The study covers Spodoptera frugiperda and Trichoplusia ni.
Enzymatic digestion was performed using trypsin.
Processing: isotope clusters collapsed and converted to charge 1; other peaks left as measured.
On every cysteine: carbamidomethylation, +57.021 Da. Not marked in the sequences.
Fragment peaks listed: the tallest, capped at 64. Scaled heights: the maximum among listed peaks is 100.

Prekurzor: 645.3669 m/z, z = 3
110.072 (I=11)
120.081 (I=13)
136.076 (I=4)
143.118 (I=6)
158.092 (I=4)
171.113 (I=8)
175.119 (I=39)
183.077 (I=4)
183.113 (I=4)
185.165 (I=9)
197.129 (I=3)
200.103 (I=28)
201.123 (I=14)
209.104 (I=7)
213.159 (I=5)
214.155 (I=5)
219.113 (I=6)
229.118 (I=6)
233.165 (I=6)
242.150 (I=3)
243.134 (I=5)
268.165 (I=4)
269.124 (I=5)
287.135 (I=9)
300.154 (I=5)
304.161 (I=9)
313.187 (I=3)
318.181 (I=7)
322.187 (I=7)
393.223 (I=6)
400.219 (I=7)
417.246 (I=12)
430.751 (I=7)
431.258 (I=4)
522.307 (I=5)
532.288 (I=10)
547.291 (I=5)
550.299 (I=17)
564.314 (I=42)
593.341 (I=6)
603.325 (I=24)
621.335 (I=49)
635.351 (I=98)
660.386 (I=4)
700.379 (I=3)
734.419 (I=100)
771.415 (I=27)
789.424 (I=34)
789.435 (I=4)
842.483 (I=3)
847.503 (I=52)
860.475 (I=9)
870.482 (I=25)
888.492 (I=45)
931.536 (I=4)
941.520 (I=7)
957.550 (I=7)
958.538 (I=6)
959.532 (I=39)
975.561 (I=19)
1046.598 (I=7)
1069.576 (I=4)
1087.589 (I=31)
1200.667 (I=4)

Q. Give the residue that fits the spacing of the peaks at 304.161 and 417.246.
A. The two peaks differ by 113.085; this matches leucine or isoleucine (L/I), residue mass 113.084.

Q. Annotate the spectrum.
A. 175.119 [y1 +R], 304.161 [y2 +E], 417.246 [y3 +I], 564.314 [y4 +F], 635.351 [y5 +A], 318.181 [y5++], 734.419 [y6 +V], 847.503 [y7 +L], 975.561 [y8 +Q], 1046.598 [y9 +A], 229.118 [b2 +EV], 300.154 [b3 +A], 550.299 [b5 +LH], 621.335 [b6 +A], 789.424 [b8 +PA], 888.492 [b9 +V], 959.532 [b10 +A], 1087.589 [b11 +Q], 1200.667 [b12 +L], 158.092 [y1-NH3], 287.135 [y2-NH3], 400.219 [y3-NH3], 547.291 [y4-NH3], 957.550 [y8-H2O], 958.538 [y8-NH3], 532.288 [b5-H2O], 603.325 [b6-H2O], 700.379 [b7-H2O], 771.415 [b8-H2O], 870.482 [b9-H2O], 941.520 [b10-H2O], 1069.576 [b11-H2O], 201.123 [a2], 522.307 [a5], 593.341 [a6], 931.536 [a10], 143.118 [internal VA-CO], 171.113 [internal VA], 185.165 [internal LV-CO], 200.103 [internal AQ], 209.104 [internal HA], 213.159 [internal LV], 214.155 [internal QL-CO], 219.113 [internal AF], 242.150 [internal QL], 243.134 [internal IE], 268.165 [internal PAV], 313.187 [internal AQL], 322.187 [internal ALH], 393.223 [internal ALHA], 110.072 [imm(H)], 120.081 [imm(F)]

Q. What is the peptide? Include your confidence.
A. EVALHAPAVAQLVAFIER - 99%

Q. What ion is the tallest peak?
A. What appears at m/z 734.419 is y6, namely the last 6 residues (VAFIER), charge 1+.

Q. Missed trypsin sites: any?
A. No.

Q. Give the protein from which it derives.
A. Trithorax group protein osa isoform X1 (LOC118277936, A0A9R0DGX0, Spodoptera frugiperda), residues 1605 to 1622; number of other genes with the same peptide: 2.

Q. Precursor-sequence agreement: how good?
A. Error +0.2 ppm vs. calculated m/z 645.3668.